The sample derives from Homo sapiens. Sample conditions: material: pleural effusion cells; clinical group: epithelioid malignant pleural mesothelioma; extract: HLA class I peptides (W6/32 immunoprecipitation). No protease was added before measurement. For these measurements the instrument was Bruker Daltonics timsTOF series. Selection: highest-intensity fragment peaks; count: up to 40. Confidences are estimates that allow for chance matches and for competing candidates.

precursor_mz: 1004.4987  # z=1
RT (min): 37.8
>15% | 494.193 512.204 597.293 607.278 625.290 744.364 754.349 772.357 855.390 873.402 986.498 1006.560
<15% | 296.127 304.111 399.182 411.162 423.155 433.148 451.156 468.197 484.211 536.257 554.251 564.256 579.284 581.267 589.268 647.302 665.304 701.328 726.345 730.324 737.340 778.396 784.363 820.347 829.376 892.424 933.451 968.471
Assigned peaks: 933.451 y8, 296.127 b3 +AHS, 411.162 b4 +D, 512.204 b5 +T, 625.290 b6 +L, 772.357 b7 +F, 873.402 b8 +T, 778.396 y7-H2O, 494.193 b5-H2O, 607.278 b6-H2O, 754.349 b7-H2O, 855.390 b8-H2O, 484.211 a5, 597.293 a6, 744.364 a7, 986.498 prec-H2O, 304.111 int. SDT
Best candidate: AHSDTLFTI (confidence 99%)
Formula: C45H69N11O15
Calculated monoisotopic mass: 1003.4975 Da
Mass error: -6.0 ppm
Explained intensity: 74%
Bonds covered: 7 of 8
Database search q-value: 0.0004
From protein: Telomere-associated protein RIF1 (RIF1, Q5UIP0)
Residues: 822-830
Organism: Homo sapiens
Neutral mass: 1003.491 Da
Order not fixed by the main ion series: H2-S3